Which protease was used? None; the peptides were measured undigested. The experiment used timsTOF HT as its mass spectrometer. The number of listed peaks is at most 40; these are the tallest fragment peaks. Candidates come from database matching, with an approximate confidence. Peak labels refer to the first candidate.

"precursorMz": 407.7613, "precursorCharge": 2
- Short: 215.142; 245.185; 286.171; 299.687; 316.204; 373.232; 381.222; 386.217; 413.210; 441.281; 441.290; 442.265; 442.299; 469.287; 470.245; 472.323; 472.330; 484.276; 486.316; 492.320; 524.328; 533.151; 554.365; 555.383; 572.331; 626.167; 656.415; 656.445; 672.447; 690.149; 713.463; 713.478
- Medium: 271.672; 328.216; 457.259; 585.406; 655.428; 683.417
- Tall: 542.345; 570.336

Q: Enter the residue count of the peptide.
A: Length: 8 residues.

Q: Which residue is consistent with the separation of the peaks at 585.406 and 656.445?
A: They sit 71.039 apart, and that matches alanine (A) (residue mass 71.037).

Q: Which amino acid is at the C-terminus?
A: Residue: leucine or isoleucine (L/I).

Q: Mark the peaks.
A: 245.185 y2 +IL, 585.406 y5 +RAL, 656.445 y6 +A, 713.463 y7 +G, 386.217 b4, 457.259 b5 +A, 570.336 b6 +L, 683.417 b7 +I, 655.428 a7

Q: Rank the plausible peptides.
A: TGARALIL (prob. 98%)